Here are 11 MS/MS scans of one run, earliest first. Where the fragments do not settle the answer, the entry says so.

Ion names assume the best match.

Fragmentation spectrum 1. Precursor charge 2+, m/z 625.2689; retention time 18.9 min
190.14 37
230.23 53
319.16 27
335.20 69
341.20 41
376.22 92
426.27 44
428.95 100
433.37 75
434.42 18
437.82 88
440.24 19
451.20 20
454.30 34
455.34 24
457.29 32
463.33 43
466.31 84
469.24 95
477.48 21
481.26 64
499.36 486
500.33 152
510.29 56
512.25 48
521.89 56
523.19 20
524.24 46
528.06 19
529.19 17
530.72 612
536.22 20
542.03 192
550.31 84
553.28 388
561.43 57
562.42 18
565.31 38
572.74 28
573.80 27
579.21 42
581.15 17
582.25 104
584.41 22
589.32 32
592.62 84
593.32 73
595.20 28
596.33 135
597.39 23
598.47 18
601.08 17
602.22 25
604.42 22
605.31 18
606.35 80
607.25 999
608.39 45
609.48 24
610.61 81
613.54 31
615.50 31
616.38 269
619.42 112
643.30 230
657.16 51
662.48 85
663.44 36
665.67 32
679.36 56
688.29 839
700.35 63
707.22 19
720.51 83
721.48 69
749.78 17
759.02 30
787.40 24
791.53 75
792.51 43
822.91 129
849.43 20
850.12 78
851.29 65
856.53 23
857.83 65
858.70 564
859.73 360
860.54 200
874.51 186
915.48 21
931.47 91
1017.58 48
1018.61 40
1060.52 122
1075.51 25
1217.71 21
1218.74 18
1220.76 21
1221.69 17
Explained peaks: 607.25 -> y5 | 530.72 -> y10(2+) | 616.38 -> parent-H2O(2+) | 643.30 -> b6 | 874.51 -> y8 | 1060.52 -> y10 | 428.95 -> y8-H2O(2+) | 376.22 -> b3 | 931.47 -> y9 | 437.82 -> y8(2+) | 466.31 -> y9(2+) | 550.31 -> y4 | 720.51 -> y6 | 335.20 -> y2 | 700.35 -> b7 | 512.25 -> b5-H2O | 608.39 -> y5 isotope | 463.33 -> y3 | 190.14 -> b1 | 589.32 -> y5-H2O | 319.16 -> b2 | 1075.51 -> b10 | 787.40 -> b8 | 856.53 -> y8-H2O | 915.48 -> b9
Proposed peptide: [+42.0106]-M[+15.9949]EGPGLGSQC[+57.0215]R
How sure: confident, 99%

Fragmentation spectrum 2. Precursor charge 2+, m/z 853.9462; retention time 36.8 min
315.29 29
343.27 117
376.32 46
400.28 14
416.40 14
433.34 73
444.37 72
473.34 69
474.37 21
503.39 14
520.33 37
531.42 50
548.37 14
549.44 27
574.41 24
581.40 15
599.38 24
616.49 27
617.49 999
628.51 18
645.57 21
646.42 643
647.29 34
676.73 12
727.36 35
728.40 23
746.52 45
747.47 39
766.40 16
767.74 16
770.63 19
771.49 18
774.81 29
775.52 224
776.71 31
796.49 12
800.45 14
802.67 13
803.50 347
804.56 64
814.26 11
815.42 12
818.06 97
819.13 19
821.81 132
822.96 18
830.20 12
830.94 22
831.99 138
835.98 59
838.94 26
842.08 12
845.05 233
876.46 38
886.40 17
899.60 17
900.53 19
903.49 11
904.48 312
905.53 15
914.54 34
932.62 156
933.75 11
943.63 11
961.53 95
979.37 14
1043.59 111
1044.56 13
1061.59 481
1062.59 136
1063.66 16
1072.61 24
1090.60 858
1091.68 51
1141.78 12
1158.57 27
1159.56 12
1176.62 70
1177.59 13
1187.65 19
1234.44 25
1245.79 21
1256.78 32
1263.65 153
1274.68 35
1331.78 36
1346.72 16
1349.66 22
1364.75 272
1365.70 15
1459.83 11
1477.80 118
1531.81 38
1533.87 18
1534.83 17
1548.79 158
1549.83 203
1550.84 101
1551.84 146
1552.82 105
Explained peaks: 617.49 -> y4 | 1090.60 -> b8 | 646.42 -> b4 | 1061.59 -> y8 | 803.50 -> y6 | 904.48 -> b6 | 1364.75 -> y11 | 845.05 -> parent-H2O(2+) | 775.52 -> b5 | 932.62 -> y7 | 1263.65 -> y10 | 1062.59 -> y8 isotope | 343.27 -> b1 | 1043.59 -> y8-H2O | 961.53 -> b7 | 433.34 -> y2 | 444.37 -> b2 | 1176.62 -> y9 | 804.56 -> y6 isotope | 1091.68 -> b8 isotope | 531.42 -> b3 | 376.32 -> y1 | 746.52 -> y5 | 876.46 -> a6 | 520.33 -> y3 | 1331.78 -> b11 | 1274.68 -> b10 | 914.54 -> y7-H2O | 647.29 -> b4 isotope | 1256.78 -> b10-H2O | 776.71 -> b5 isotope | 315.29 -> a1 | 1158.57 -> y9-H2O | 1072.61 -> b8-H2O | 599.38 -> y4-H2O | 1245.79 -> y10-H2O | 1187.65 -> b9 | 1365.70 -> y11 isotope | 905.53 -> b6 isotope | 1177.59 -> y9 isotope | 933.75 -> y7 isotope
Proposed peptide: [+229.1629]-LTSDEEGEPSGK[+229.1629]
How sure: confident, 99%

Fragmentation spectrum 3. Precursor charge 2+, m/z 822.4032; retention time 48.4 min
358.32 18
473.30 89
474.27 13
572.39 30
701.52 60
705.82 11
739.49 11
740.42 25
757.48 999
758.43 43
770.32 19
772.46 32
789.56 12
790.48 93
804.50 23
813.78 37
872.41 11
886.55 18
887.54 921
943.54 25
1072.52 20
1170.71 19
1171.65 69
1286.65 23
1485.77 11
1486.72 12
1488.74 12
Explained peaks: 757.48 -> y6 | 887.54 -> b6 | 473.30 -> b2 | 1171.65 -> y10 | 701.52 -> b4 | 758.43 -> y6 isotope | 772.46 -> b5 | 572.39 -> b3 | 740.42 -> y6-NH3 | 943.54 -> y8 | 1286.65 -> y11 | 1072.52 -> y9 | 1170.71 -> b8 | 358.32 -> b1 | 474.27 -> y4
Proposed peptide: [+229.1629]-QDVEADPWGNQR
How sure: confident, 99%

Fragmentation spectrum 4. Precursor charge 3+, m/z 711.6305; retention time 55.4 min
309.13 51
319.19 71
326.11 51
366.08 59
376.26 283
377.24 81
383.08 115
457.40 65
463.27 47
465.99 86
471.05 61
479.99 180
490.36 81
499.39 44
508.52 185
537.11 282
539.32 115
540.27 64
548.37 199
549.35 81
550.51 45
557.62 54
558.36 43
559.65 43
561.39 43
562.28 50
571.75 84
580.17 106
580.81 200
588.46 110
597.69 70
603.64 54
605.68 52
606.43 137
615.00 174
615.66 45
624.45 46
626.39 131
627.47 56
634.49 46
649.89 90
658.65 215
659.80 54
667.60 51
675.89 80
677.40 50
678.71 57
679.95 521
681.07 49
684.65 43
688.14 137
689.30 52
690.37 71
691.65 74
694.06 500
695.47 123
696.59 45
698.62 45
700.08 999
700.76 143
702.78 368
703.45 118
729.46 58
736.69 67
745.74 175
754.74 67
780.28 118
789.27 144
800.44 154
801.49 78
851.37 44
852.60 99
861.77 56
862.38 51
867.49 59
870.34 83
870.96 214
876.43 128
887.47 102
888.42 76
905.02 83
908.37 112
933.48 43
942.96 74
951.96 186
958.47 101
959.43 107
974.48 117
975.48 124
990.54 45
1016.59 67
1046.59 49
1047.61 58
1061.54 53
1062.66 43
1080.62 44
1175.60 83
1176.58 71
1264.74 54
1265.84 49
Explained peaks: nothing assigned
Proposed peptide: unknown

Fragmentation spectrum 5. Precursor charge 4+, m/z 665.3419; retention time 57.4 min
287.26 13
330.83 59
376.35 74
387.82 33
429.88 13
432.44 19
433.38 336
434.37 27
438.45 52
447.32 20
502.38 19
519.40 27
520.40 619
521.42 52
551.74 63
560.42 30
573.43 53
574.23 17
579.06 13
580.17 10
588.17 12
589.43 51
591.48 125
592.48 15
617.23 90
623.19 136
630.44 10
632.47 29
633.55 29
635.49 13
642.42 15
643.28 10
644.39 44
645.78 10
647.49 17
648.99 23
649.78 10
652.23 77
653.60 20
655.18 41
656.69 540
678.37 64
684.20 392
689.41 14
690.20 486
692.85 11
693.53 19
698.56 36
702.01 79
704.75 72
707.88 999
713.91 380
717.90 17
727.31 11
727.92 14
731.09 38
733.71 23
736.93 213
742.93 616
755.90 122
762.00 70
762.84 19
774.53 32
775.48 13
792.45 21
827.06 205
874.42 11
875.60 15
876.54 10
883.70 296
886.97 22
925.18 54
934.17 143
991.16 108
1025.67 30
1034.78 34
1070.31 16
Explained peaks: 520.40 -> y3 | 742.93 -> b18(3+) | 690.20 -> b16(3+) | 713.91 -> b17(3+) | 433.38 -> y2 | 883.70 -> b13(2+) | 827.06 -> b12(2+) | 934.17 -> b14(2+) | 623.19 -> b14(3+) | 591.48 -> y4 | 755.90 -> b19-H2O(3+) | 991.16 -> b15(2+) | 376.35 -> y1 | 573.43 -> y4-H2O | 521.42 -> y3 isotope | 1034.78 -> b16(2+) | 774.53 -> y6-H2O | 434.37 -> y2 isotope | 792.45 -> y6 | 592.48 -> y4 isotope | 775.48 -> y6-H2O isotope
Proposed peptide: [+229.1629]-HAEQERDELADEITNSASGK[+229.1629]
How sure: probable, 95%

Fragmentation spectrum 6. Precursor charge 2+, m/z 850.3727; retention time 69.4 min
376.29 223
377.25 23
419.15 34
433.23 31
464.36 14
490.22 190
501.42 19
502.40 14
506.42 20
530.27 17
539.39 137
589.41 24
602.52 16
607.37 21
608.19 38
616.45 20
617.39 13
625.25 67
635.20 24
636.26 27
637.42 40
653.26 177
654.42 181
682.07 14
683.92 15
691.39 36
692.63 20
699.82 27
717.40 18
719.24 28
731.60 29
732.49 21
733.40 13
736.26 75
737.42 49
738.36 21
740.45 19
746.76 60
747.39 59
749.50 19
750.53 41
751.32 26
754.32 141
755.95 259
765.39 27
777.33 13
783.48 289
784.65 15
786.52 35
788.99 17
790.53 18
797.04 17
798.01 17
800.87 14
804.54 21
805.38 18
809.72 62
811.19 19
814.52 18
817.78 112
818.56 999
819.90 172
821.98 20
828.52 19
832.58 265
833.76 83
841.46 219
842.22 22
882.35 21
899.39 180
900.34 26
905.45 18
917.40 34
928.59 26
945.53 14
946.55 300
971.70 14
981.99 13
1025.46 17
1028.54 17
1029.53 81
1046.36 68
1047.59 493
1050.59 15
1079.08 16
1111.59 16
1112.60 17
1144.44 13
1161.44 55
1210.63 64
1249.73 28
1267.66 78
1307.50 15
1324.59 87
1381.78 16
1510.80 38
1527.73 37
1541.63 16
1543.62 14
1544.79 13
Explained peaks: 1047.59 -> y6 | 946.55 -> y5 | 783.48 -> y4 | 755.95 -> y10(2+) | 376.29 -> y1 | 841.46 -> parent-H2O(2+) | 490.22 -> b4 | 654.42 -> y3 | 899.39 -> b7-H2O | 653.26 -> b5 | 754.32 -> b6 | 539.39 -> y2 | 1324.59 -> b10 | 1029.53 -> y6-H2O | 1267.66 -> y8 | 736.26 -> b6-H2O | 1046.36 -> b8 | 1210.63 -> y7 | 1161.44 -> b9 | 637.42 -> y3-NH3 | 1510.80 -> y10 | 691.39 -> y9(2+) | 917.40 -> b7 | 433.23 -> b3 | 1249.73 -> y8-H2O | 636.26 -> b5-NH3 | 765.39 -> y4-H2O | 928.59 -> y5-H2O | 635.20 -> b5-H2O | 377.25 -> y1 isotope | 784.65 -> y4 isotope
Proposed peptide: [+42.0106]-M[+15.9949]ENGYTYEDYK[+229.1629]
How sure: confident, 99%

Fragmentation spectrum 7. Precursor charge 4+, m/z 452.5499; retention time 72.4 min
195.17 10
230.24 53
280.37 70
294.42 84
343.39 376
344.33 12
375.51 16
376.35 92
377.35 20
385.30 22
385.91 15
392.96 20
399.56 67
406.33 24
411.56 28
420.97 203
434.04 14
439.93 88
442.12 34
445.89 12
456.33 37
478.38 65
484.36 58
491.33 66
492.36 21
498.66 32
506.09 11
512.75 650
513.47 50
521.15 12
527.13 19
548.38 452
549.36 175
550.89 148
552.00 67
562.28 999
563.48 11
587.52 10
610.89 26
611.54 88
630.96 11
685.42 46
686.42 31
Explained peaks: 562.28 -> b6(2+) or y8(2+) | 512.75 -> b5(2+) | 548.38 -> y3 | 420.97 -> b7(3+) | 549.36 -> y3 isotope | 376.35 -> y1 | 439.93 -> b8(3+) | 294.42 -> b1(2+) | 491.33 -> y2 | 685.42 -> y4 | 610.89 -> y9(2+) | 492.36 -> y2 isotope | 377.35 -> y1 isotope | 392.96 -> y5(2+)
Proposed peptide: [+229.1629]-K[+229.1629]PILLVHGDK[+229.1629]
How sure: confident, 99%

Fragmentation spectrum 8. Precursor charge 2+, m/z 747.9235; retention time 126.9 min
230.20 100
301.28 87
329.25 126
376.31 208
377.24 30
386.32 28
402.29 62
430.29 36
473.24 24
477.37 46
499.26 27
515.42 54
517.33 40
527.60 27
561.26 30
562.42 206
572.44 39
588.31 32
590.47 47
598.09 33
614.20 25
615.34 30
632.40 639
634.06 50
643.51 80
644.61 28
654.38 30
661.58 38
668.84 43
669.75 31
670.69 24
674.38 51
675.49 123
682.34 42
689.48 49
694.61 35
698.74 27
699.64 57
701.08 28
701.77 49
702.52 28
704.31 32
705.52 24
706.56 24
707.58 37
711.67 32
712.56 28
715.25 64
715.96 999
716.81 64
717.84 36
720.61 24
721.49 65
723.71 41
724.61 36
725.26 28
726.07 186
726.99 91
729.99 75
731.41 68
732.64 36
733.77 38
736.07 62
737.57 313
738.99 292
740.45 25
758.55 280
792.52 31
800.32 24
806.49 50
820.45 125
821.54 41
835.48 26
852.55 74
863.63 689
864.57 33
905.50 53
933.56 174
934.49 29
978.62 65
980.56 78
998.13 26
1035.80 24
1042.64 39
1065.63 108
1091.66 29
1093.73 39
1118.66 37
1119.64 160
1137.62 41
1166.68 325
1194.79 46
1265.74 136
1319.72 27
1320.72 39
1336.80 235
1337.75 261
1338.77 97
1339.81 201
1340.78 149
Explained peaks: 863.63 -> y5 | 632.40 -> b4 | 1166.68 -> y8 | 738.99 -> parent-H2O(2+) | 376.31 -> y1 | 562.42 -> y2 | 933.56 -> b7 | 1119.64 -> b8 | 329.25 -> b1 | 820.45 -> b6 | 675.49 -> y3 | 1065.63 -> y7 | 301.28 -> a1 | 978.62 -> y6 | 402.29 -> a2 | 806.49 -> y4 | 689.48 -> b5 | 821.54 -> b6 isotope | 517.33 -> b3 | 430.29 -> b2 | 864.57 -> y5 isotope | 377.24 -> y1 isotope | 934.49 -> b7 isotope | 1091.66 -> a8
Proposed peptide: [+229.1629]-VTSDGMLWK[+229.1629]
How sure: confident, 99%

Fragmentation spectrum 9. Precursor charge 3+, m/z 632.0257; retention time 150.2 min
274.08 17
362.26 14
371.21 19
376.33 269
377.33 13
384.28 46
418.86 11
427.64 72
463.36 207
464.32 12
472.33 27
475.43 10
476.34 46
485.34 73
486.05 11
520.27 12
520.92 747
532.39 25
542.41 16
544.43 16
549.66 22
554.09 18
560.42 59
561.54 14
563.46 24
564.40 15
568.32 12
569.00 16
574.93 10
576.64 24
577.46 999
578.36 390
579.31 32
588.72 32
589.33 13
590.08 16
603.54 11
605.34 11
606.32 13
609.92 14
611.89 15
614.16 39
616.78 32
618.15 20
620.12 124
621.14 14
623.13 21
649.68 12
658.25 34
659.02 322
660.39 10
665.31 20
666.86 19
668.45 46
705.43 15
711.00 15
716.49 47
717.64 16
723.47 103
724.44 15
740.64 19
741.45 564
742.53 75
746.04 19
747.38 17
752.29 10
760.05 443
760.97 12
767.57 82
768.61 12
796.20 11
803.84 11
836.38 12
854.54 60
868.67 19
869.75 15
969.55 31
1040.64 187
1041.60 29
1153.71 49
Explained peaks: 577.46 -> b9(2+) | 520.92 -> y7(2+) or b8(2+) | 741.45 -> y4 | 760.05 -> b12(2+) | 578.36 -> y3 | 659.02 -> b10(2+) | 376.33 -> y1 | 463.36 -> y2 | 1040.64 -> y7 or b8 | 723.47 -> y4-H2O | 767.57 -> b5 | 742.53 -> y4 isotope | 485.34 -> b7(2+) | 560.42 -> y3-H2O | 1153.71 -> b9 | 716.49 -> b11(2+) | 668.45 -> b4 | 476.34 -> b7-H2O(2+) | 614.16 -> y9(2+) | 579.31 -> y3 isotope | 969.55 -> b7 | 472.33 -> b2 | 724.44 -> y4-H2O isotope | 561.54 -> y3-H2O isotope | 377.33 -> y1 isotope | 768.61 -> b5 isotope | 464.32 -> y2 isotope
Proposed peptide: [+229.1629]-LEPVVSDAIYDSK[+229.1629]
How sure: confident, 99%

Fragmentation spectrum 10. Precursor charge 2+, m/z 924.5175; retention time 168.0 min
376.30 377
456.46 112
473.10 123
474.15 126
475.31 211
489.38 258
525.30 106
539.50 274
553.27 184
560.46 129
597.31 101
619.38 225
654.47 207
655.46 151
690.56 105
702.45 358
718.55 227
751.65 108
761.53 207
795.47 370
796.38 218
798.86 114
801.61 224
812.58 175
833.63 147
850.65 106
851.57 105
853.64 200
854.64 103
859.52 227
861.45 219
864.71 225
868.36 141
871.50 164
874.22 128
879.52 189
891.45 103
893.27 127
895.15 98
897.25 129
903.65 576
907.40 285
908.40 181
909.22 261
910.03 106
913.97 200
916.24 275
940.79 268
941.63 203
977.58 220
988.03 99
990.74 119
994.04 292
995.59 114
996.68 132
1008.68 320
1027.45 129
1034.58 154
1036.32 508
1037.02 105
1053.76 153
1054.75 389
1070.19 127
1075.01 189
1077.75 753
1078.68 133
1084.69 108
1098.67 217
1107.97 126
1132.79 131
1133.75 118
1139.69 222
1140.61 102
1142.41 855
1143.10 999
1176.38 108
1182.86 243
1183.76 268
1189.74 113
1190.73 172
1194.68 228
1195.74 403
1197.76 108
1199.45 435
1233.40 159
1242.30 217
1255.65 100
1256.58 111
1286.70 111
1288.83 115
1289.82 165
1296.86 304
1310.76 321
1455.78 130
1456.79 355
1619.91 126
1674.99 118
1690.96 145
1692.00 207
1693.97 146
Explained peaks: 795.47 -> b4 | 539.50 -> y5-H2O | 940.79 -> y9 | 1182.86 -> y11 | 1194.68 -> b8 | 977.58 -> b6-H2O | 796.38 -> b4 isotope | 654.47 -> y6 | 941.63 -> y9 isotope | 853.64 -> y8 | 553.27 -> b2 | 1053.76 -> y10 | 1455.78 -> y13 | 995.59 -> b6 | 525.30 -> a2 | 854.64 -> y8 isotope
Proposed peptide: [+229.1629]-YC[+57.0215]IELSAQPVGLIR
How sure: likely, 70%

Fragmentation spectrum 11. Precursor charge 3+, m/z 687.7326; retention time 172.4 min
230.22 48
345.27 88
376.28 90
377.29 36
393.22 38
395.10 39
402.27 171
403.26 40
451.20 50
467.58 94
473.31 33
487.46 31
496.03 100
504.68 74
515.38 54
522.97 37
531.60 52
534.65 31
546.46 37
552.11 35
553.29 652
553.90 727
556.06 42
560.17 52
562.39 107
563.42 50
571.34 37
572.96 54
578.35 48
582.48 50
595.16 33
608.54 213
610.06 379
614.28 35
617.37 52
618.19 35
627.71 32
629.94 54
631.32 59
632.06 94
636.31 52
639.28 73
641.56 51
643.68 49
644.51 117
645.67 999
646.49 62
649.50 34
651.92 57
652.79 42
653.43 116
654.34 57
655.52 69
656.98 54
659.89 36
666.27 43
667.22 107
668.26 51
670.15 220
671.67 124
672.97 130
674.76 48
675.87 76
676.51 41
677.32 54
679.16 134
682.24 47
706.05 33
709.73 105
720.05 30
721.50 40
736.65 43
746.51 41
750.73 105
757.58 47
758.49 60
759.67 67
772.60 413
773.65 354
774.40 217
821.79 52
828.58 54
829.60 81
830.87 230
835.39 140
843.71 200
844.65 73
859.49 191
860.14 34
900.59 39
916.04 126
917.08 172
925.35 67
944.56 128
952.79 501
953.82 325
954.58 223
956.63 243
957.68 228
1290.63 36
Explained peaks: nothing assigned
Proposed peptide: none found

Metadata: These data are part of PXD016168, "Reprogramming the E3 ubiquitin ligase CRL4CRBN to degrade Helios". Organism(s): Homo sapiens. The protein sample was treated with trypsin for digestion. Fragmentation: CID; instrument: Orbitrap Fusion Lumos. The fragment scans are low resolution (about ±0.5 m/z).